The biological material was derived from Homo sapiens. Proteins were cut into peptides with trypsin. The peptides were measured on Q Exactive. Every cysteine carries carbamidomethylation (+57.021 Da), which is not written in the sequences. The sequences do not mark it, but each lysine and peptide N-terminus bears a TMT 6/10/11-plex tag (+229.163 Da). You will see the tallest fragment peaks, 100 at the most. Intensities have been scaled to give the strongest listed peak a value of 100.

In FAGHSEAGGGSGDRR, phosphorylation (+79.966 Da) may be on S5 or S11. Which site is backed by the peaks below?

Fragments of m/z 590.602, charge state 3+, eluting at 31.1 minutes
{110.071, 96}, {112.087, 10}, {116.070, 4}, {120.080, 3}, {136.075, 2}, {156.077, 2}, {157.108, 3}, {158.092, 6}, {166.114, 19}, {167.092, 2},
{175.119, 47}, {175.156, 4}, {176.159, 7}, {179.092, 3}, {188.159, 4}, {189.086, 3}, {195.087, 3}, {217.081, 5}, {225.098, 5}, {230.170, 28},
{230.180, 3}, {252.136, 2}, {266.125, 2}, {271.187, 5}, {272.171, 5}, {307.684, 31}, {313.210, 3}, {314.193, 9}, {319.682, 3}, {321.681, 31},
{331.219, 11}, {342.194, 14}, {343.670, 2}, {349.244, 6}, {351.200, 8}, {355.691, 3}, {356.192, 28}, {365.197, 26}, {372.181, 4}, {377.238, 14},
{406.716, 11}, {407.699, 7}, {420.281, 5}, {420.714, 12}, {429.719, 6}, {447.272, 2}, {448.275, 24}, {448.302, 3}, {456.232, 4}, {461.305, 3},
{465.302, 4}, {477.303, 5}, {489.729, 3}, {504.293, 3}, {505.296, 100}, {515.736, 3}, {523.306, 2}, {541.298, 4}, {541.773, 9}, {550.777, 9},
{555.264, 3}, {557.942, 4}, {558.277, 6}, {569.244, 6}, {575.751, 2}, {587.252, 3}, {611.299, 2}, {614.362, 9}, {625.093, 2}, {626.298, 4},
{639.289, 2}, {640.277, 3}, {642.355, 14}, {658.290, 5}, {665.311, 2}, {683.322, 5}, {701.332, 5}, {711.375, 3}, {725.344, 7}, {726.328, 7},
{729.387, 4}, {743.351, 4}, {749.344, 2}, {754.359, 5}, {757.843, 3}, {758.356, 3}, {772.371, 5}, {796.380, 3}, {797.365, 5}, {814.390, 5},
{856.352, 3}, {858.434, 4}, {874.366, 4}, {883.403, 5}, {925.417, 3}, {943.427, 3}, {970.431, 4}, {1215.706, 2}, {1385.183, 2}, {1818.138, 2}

ion(s): b5^2 at 365.197, b6^2 at 429.719 and b6 at 858.434 | fits: S11 | does not fit: S5. S11 carries the modification: FAGHSEAGGGS(+79.97)GDRR.

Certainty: 99%
Interpreted peaks:
Imm-H 110.071
Imm-R-NH3 112.087
Imm-F 120.080
y1-H2O 157.108
y1-NH3 158.092
y2^2 166.114
internal GH-CO 167.092
y1 175.119
internal SE-CO 189.086
internal GH 195.087
internal SE 217.081
internal HS 225.098
whole tag 230.170
y4^2 252.136
internal AGH 266.125
y2-H2O 313.210
y2-NH3 314.193
b4^2 321.681
y2 331.219
y7-H3PO4^2 343.670
a1 349.244
b5-H2O^2 356.192
b5^2 365.197
y8-H3PO4^2 372.181
b1 377.238
y9-H3PO4^2 407.699
a2 420.281
b6-H2O^2 420.714
b6^2 429.719
b2 448.275
b7-H2O^2 456.232
a3 477.303
b3 505.296
y11-H3PO4^2 515.736
parent-H3PO4^3 557.942
parent-H3PO4^3 isotope 558.277
a4 614.362
b4 642.355
b5-H2O 711.375
b5 729.387
y8-H3PO4 743.351
y9-H3PO4 814.390
b6 858.434
y10-H3PO4 943.427